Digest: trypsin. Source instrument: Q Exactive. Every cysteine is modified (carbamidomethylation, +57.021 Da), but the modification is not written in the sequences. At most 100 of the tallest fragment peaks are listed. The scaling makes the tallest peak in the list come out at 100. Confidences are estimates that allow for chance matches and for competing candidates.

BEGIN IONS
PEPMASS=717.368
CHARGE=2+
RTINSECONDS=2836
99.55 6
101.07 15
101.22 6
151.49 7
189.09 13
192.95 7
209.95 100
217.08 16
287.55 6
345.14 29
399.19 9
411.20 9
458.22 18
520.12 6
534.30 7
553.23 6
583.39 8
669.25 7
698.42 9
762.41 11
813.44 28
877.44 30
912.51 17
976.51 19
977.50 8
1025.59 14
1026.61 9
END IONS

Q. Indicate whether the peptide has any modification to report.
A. Yes, report oxidation on M11.

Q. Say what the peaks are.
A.
y4: 534.30
y6 +DI: 762.41
y7 +D: 877.44
y8 +V: 976.51
b2 +SE: 217.08
b3 +Q: 345.14
b4 +L: 458.22
y5-CH4SO: 583.39
y6-CH4SO: 698.42
y7-CH4SO: 813.44
y8-CH4SO: 912.51
y9-CH4SO: 1025.59
a2: 189.09
imm. Q: 101.07

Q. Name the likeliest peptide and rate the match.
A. SEQLVDDIVIM(+15.99)R, 99%

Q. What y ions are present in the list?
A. y4, y6, y7 and y8.

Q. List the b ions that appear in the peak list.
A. b2, b3 and b4.

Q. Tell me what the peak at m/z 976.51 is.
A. You are looking at y8 at m/z 976.51, which corresponds to the last 8 residues (VDDIVIMR), charge 1+.